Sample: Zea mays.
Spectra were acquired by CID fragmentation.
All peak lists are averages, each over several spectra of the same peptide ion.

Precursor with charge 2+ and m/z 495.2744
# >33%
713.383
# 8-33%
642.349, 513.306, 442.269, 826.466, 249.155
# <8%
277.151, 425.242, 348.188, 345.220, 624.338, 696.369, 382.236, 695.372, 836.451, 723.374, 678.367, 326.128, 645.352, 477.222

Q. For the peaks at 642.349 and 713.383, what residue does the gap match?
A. Subtraction gives 71.034, which matches the residue mass of alanine (A) (71.037).

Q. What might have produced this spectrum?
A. YIAEAPLGR (0.99)

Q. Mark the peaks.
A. 713.383: y7; 642.349: y6; 513.306: y5; 442.269: y4; 826.466: y8; 249.155: a2; 277.151: b2; 425.242: y4-NH3; 348.188: b3; 345.220: y3; 624.338: y6-H2O; 695.372: y7-H2O; 477.222: b4

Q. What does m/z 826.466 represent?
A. The m/z 826.466 peak is y8, meaning the last 8 residues (IAEAPLGR), charge 1+.

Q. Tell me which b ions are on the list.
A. b2, b3 and b4.